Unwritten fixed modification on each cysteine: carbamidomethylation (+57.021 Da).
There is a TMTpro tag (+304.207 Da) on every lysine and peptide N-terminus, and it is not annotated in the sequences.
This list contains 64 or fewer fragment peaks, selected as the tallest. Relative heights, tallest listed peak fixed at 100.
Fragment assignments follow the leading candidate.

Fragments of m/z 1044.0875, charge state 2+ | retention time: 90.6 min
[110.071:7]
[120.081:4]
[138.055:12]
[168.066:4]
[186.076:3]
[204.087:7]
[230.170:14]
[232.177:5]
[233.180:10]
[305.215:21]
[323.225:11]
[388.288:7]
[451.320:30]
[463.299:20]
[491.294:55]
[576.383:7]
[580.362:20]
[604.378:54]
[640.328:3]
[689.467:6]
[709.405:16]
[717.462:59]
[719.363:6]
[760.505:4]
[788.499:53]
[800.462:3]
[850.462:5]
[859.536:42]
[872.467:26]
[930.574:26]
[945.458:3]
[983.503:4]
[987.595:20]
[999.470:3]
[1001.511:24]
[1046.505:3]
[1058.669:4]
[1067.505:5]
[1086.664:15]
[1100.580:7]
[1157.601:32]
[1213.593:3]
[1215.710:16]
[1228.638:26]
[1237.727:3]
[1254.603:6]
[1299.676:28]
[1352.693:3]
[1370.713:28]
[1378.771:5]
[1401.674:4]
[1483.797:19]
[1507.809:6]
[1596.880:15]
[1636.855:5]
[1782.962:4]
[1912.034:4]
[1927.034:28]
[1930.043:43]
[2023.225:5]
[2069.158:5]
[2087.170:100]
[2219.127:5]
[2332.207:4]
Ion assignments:
y1 +K 451.320
y2 +E 580.362
y3 +E 709.405
y4 +Y 872.467
y5 +E 1001.511
y6 +V 1100.580
y7 +G 1157.601
y8 +A 1228.638
y9 +A 1299.676
y10 +A 1370.713
y11 +L 1483.797
y12 +L 1596.880
b1 +W 491.294
b2 +L 604.378
b3 +L 717.462
b4 +A 788.499
b5 +A 859.536
b6 +A 930.574
b7 +G 987.595
b8 +V 1086.664
b9 +E 1215.710
b10 +Y 1378.771
b11 +E 1507.809
b12 +E 1636.855
y5-H2O 983.503
y10-H2O 1352.693
a1 463.299
a2 576.383
a3 689.467
a4 760.505
a8 1058.669
parent 2087.170
intact tag 305.215
ID: WLLAAAGVEYEEK
Certainty: high
Modifications: only the fixed ones | Chemical formula: C85[13C]14H153N17[15N]4O27 | Calculated mass: 2086.1596 Da | Precursor mass error: +0.4 ppm | Intensity explained: 78% | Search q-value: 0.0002 | Measured neutral mass: 2086.160 Da | Residues whose order the peaks leave open: none

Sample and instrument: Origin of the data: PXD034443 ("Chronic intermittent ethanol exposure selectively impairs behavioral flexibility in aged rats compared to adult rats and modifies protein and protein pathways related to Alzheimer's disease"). Source species: Rattus norvegicus. Conditions of this sample: material: hippocampus; time: aged (70 weeks old at start); tmt mix: ethanol gavage and water gavage rats; fraction: 14. The protease used was trypsin. MS used: Q Exactive HF.